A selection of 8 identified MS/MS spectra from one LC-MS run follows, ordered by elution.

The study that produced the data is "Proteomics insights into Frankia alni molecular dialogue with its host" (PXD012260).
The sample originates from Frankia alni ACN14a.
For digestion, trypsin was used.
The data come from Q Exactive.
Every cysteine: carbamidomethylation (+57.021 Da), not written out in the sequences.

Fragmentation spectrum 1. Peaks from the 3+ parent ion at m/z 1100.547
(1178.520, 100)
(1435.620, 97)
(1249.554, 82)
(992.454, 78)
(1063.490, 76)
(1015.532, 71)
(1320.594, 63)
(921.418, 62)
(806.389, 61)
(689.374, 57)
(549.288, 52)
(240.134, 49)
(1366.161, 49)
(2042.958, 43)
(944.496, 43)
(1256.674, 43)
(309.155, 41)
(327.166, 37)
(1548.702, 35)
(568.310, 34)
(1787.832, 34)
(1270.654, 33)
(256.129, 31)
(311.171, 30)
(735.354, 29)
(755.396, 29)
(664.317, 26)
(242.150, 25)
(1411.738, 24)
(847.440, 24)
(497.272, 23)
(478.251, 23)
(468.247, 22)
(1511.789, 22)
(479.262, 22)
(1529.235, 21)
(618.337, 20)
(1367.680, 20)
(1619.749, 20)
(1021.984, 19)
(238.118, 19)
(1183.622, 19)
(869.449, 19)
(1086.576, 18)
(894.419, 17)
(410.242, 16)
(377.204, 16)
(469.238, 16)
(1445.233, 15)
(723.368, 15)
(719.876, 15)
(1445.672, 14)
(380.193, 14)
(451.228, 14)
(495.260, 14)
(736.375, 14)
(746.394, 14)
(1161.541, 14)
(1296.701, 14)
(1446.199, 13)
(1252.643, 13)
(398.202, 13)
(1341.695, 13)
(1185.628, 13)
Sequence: VAAPASAPAAGIHAAPGTPAAIDAADAADAADATTEK via the M+1 peak
Confidence: 99%
Elemental formula: C140H224N40O52
Backbone bonds with an ion: 23 of 36
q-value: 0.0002
Observed mass: 3298.619 Da (M+1 peak)
Residues whose order the peaks leave open: V1-A3, P4-A5, P8-I12, H13-A14, P16-T18, P19-A20, T35-K37
Marked peaks: [(238.118, "internal-PAS-H2O"), (240.134, "internal-AAP"), (242.150, "b3"), (256.129, "internal-PAS"), (311.171, "internal-AAPA"), (327.166, "internal-APAS"), (377.204, "y3"), (410.242, "b5"), (468.247, "internal-PAAID"), (478.251, "y4"), (479.262, "b6-H2O"), (495.260, "internal-PASAPA"), (497.272, "b6"), (549.288, "y5"), (568.310, "b7"), (664.317, "y6"), (735.354, "y7"), (806.389, "y8"), (894.419, "y19++"), (921.418, "y9"), (992.454, "y10"), (1021.984, "y22++"), (1063.490, "y11"), (1161.541, "y25++"), (1178.520, "y12"), (1185.628, "b14"), (1249.554, "y13"), (1256.674, "b15"), (1320.594, "y14"), (1366.161, "y30++"), (1435.620, "y15"), (1511.789, "b18"), (1529.235, "y34++"), (1548.702, "y16"), (1619.749, "y17"), (1787.832, "y19"), (2042.958, "y22")]

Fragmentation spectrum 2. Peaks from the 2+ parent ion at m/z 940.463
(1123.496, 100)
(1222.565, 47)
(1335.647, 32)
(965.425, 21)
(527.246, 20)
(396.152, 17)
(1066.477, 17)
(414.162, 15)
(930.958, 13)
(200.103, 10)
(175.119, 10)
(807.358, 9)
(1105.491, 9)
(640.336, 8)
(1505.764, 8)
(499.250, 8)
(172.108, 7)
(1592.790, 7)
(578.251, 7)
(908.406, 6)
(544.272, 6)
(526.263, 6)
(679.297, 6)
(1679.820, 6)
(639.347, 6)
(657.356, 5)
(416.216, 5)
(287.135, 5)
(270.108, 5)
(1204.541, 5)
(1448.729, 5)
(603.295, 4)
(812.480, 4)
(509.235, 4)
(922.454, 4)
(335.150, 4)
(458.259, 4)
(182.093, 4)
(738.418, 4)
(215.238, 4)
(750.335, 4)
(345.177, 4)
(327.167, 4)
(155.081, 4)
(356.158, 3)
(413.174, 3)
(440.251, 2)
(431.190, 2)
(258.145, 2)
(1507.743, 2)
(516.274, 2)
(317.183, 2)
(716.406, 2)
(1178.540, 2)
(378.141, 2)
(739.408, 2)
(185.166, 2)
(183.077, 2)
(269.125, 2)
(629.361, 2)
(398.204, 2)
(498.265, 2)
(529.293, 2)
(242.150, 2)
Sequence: QASSGLLVGTGTGATGWCR via the M+1 peak
Confidence: 99%
Elemental formula: C78H127N25O27S
Backbone bonds with an ion: 16 of 18
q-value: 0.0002
Observed mass: 1878.911 Da (M+1 peak)
Residues whose order the peaks leave open: Q1-A2, G16-W17
Marked peaks: [(172.108, "a2"), (175.119, "y1"), (182.093, "b2-H2O"), (183.077, "b2-NH3"), (200.103, "b2"), (258.145, "internal-SGL"), (269.125, "b3-H2O"), (270.108, "b3-NH3"), (287.135, "b3"), (335.150, "y2"), (345.177, "internal-SSGL"), (356.158, "b4-H2O"), (413.174, "b5-H2O"), (414.162, "b5-NH3"), (431.190, "b5"), (516.274, "a6"), (526.263, "b6-H2O"), (527.246, "b6-NH3"), (544.272, "b6"), (578.251, "y4"), (629.361, "a7"), (639.347, "b7-H2O"), (640.336, "b7-NH3"), (657.356, "b7"), (679.297, "y5"), (738.418, "b8-H2O"), (750.335, "y6"), (807.358, "y7"), (908.406, "y8"), (930.958, "parent-H2O++"), (965.425, "y9"), (1066.477, "y10"), (1105.491, "y11-H2O"), (1123.496, "y11"), (1222.565, "y12"), (1335.647, "y13"), (1448.729, "y14"), (1505.764, "y15"), (1592.790, "y16"), (1679.820, "y17")]

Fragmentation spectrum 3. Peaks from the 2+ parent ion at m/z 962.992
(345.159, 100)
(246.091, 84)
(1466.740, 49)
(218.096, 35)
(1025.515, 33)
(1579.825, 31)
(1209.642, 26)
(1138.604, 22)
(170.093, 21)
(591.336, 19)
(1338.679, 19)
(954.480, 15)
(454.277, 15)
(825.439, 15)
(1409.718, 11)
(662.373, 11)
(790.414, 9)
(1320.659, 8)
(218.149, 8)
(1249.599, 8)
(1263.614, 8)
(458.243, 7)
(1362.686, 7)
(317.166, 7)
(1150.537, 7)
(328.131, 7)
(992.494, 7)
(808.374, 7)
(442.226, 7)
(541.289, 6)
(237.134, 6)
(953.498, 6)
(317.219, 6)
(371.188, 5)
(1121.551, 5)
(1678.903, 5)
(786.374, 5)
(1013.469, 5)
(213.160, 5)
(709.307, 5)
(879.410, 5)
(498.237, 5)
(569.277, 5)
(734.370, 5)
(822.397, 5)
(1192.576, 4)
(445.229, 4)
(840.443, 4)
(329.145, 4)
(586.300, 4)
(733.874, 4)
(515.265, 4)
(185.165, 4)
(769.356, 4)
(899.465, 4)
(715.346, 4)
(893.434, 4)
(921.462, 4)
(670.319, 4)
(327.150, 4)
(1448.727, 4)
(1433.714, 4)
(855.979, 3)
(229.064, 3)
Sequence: NMVLGAEALAEYAHHVAK via the M+1 peak
Confidence: 99%
Elemental formula: C85H134N24O25S
Backbone bonds with an ion: 15 of 17
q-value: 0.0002
Observed mass: 1923.969 Da (M+1 peak)
Residues whose order the peaks leave open: N1-M2, A17-K18
Marked peaks: [(185.165, "internal-VL-CO"), (213.160, "internal-VL"), (218.096, "a2"), (218.149, "y2"), (229.064, "b2-NH3"), (237.134, "internal-HV"), (246.091, "b2"), (317.166, "a3"), (317.219, "y3"), (327.150, "b3-H2O"), (328.131, "b3-NH3"), (329.145, "internal-GAEA"), (345.159, "b3"), (445.229, "internal-AHHV"), (454.277, "y4"), (458.243, "b4"), (498.237, "b5-NH3"), (515.265, "b5"), (569.277, "b6-NH3"), (586.300, "b6"), (591.336, "y5"), (662.373, "y6"), (715.346, "b7"), (733.874, "y14++"), (734.370, "y14++ iso1"), (769.356, "b8-NH3"), (786.374, "b8"), (790.414, "y15++"), (825.439, "y7"), (899.465, "b9"), (954.480, "y8"), (1025.515, "y9"), (1138.604, "y10"), (1209.642, "y11"), (1320.659, "y12-H2O"), (1338.679, "y12"), (1409.718, "y13"), (1448.727, "y14-H2O"), (1466.740, "y14"), (1579.825, "y15"), (1678.903, "y16")]

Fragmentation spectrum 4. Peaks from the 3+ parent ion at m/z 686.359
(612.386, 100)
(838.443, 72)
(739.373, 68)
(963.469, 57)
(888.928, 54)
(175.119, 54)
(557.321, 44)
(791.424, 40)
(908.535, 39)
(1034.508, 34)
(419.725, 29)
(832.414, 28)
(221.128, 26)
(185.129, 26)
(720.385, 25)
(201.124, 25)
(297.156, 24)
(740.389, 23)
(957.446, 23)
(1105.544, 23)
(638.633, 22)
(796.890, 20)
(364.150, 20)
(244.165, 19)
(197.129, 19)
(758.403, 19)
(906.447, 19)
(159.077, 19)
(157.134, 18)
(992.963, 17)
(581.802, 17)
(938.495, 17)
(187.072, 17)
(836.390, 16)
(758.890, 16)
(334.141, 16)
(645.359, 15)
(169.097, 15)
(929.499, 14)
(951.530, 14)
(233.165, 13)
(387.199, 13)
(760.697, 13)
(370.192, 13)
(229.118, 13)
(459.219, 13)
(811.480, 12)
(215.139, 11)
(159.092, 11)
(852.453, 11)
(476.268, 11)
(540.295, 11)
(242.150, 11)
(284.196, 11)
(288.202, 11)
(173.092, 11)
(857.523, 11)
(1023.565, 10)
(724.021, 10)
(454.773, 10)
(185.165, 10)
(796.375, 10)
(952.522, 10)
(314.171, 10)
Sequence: AVRDPAEVLAAGDAYPVWR via the M+1 peak
Confidence: 99%
Elemental formula: C93H142N26O27
Backbone bonds with an ion: 10 of 18
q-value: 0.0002
Observed mass: 2056.055 Da (M+1 peak)
Residues whose order the peaks leave open: A1-E7, P16-W18
Marked peaks: [(159.092, "imm. W"), (175.119, "y1"), (284.196, "internal-VLA"), (297.156, "b6-NH3++"), (370.192, "b7++"), (419.725, "b8++"), (476.268, "b9++"), (540.295, "y4-NH3"), (557.321, "y4"), (720.385, "y5"), (739.373, "b7"), (791.424, "y6"), (838.443, "b8"), (906.447, "y7"), (951.530, "b9"), (963.469, "y8"), (1034.508, "y9"), (1105.544, "y10")]

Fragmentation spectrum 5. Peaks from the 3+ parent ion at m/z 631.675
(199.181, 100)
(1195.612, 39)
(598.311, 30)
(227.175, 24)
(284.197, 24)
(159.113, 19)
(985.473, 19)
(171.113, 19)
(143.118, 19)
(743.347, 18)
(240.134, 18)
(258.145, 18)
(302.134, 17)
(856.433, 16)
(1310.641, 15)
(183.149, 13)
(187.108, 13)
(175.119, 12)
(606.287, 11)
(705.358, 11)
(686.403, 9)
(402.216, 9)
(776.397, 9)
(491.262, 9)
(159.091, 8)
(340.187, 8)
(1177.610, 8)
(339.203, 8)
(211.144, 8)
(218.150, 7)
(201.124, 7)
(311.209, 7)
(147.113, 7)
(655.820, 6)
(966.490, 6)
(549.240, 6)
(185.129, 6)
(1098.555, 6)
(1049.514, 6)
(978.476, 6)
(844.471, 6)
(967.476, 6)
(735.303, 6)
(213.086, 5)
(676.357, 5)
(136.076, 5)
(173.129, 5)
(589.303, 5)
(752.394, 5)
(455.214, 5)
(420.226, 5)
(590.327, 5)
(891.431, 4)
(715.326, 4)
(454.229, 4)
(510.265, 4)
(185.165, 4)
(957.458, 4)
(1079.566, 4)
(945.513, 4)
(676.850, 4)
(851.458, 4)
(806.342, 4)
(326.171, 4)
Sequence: IIGLSVDPIELHDAW[Oxidation]AK
Confidence: 90%
Elemental formula: C87H137N21O26
Backbone bonds with an ion: 14 of 16
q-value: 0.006
Observed mass: 1892.003 Da
Residues whose order the peaks leave open: L4-S5
Marked peaks: [(143.118, "internal-IG-CO"), (147.113, "y1"), (159.091, "imm. W"), (159.113, "internal-SV-CO"), (171.113, "internal-IG"), (183.149, "internal-PI-CO"), (187.108, "internal-SV"), (199.181, "a2"), (201.124, "y2-NH3"), (211.144, "internal-PI"), (213.086, "internal-DP"), (218.150, "y2"), (227.175, "b2"), (240.134, "internal-GLS-H2O"), (258.145, "internal-GLS"), (284.197, "b3"), (302.134, "internal-SVD"), (326.171, "internal-DPI"), (340.187, "internal-PIE"), (402.216, "y3-H2O"), (420.226, "y3"), (455.214, "internal-DPIE"), (491.262, "y4"), (589.303, "y10-H2O++"), (590.327, "internal-PIELH"), (598.311, "y10++"), (606.287, "y5"), (655.820, "y11++"), (705.358, "y12++"), (743.347, "y6"), (856.433, "y7"), (967.476, "y8-H2O"), (985.473, "y8"), (1098.555, "y9"), (1177.610, "y10-H2O"), (1195.612, "y10"), (1310.641, "y11")]

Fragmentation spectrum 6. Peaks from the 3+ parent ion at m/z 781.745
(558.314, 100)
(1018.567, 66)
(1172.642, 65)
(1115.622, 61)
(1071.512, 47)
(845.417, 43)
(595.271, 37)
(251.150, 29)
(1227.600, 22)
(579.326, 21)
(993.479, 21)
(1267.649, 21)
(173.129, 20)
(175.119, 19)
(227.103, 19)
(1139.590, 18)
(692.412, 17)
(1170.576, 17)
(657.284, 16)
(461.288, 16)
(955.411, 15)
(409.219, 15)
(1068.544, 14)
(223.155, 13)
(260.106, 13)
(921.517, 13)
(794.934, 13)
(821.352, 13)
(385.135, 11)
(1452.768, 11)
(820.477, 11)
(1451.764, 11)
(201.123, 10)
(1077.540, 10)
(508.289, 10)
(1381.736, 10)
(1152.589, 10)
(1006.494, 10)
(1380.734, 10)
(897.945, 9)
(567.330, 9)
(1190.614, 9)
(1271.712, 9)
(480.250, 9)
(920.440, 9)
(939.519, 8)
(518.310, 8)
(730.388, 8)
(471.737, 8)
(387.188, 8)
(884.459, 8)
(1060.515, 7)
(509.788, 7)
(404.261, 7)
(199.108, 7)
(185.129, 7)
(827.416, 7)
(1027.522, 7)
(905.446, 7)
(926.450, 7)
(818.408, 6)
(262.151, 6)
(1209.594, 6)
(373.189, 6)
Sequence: HLPIGPDDPEVGPPTQLAVFSR via the M+1 peak
Confidence: 99%
Elemental formula: C106H164N28O32
Backbone bonds with an ion: 17 of 21
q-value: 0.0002
Observed mass: 2342.213 Da (M+1 peak)
Residues whose order the peaks leave open: H1-L2, P3-I4, P6-D7, T15-Q16
Marked peaks: [(175.119, "y1"), (185.129, "internal-LA"), (199.108, "internal-PT"), (223.155, "a2"), (227.103, "internal-PE"), (251.150, "b2"), (262.151, "y2"), (385.135, "internal-GPDD"), (409.219, "y3"), (461.288, "b4"), (471.737, "b9++"), (508.289, "y4"), (509.788, "y9++"), (518.310, "b5"), (558.314, "y10++"), (579.326, "y5"), (595.271, "internal-PIGPDD"), (692.412, "y6"), (730.388, "b7"), (845.417, "b8"), (921.517, "y8"), (1018.567, "y9"), (1071.512, "b10"), (1115.622, "y10"), (1170.576, "b11"), (1172.642, "y11"), (1209.594, "b12-H2O"), (1227.600, "b12"), (1271.712, "y12")]

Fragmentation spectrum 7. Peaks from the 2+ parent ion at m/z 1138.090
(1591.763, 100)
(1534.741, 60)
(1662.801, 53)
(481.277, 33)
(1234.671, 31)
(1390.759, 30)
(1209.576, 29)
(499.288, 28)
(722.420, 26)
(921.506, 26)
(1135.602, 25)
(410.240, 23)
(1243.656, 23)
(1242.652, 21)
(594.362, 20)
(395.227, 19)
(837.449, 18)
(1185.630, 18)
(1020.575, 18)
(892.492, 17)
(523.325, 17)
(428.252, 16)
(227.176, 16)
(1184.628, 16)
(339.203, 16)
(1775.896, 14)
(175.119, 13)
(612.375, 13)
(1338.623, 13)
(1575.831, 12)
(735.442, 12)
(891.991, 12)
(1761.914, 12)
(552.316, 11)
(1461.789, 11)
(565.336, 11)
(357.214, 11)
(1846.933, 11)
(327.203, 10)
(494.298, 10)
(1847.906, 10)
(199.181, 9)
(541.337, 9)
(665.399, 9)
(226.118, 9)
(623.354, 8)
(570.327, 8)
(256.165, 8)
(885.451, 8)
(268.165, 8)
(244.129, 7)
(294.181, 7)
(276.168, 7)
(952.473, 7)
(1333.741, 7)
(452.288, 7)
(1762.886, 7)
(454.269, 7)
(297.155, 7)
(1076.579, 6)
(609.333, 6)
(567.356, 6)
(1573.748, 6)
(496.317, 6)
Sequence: AATLAALAGPVEGAEDDVYALTR via the M+1 peak
Confidence: 98%
Elemental formula: C99H160N26O35
Backbone bonds with an ion: 15 of 22
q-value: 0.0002
Observed mass: 2274.165 Da (M+1 peak)
Residues whose order the peaks leave open: A1-T3, P10-V11, G13-E15, Y19-L21
Marked peaks: [(175.119, "y1"), (226.118, "b3-H2O"), (244.129, "b3"), (256.165, "internal-LAA"), (276.168, "y2"), (327.203, "internal-AALA"), (339.203, "b4-H2O"), (357.214, "b4"), (410.240, "b5-H2O"), (428.252, "b5"), (481.277, "b6-H2O"), (499.288, "b6"), (594.362, "b7-H2O"), (612.375, "b7"), (623.354, "y5"), (665.399, "b8-H2O"), (722.420, "y6"), (837.449, "y7"), (952.473, "y8"), (1209.576, "y11"), (1338.623, "y12"), (1534.741, "y14"), (1573.748, "y15-H2O"), (1591.763, "y15"), (1662.801, "y16"), (1775.896, "y17"), (1846.933, "y18")]

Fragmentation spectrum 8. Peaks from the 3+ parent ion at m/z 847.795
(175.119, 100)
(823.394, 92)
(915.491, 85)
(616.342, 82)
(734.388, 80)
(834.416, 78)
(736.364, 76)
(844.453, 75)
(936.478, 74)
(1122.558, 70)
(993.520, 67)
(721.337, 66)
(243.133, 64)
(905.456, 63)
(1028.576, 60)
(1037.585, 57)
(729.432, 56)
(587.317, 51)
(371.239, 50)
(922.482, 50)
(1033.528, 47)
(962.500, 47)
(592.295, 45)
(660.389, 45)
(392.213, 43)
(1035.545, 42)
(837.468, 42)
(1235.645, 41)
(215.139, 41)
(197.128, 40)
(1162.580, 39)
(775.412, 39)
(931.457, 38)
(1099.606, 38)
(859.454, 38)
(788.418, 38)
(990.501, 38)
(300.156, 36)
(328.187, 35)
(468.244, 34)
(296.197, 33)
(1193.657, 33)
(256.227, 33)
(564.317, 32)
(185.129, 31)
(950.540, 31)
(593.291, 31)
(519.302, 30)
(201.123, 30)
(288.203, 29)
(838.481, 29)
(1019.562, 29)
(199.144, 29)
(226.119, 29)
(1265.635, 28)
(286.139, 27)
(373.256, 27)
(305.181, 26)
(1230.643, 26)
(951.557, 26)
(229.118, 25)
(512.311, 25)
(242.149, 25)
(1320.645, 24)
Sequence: VVELAGLGQVAMAAMALADLGADVVR via the M+1 peak
Confidence: 99%
Elemental formula: C110H190N30O34S2
Backbone bonds with an ion: 12 of 25
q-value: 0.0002
Observed mass: 2540.363 Da (M+1 peak)
Residues whose order the peaks leave open: L4-A5, G6-A14, G21-D23
Marked peaks: [(175.119, "y1"), (199.144, "b2"), (242.149, "internal-LAG"), (286.139, "internal-DLG"), (300.156, "internal-LAD"), (328.187, "b3"), (373.256, "y3"), (512.311, "b5"), (616.342, "y6"), (729.432, "y7"), (844.453, "y8"), (915.491, "y9"), (1028.576, "y10"), (1099.606, "y11"), (1230.643, "y12")]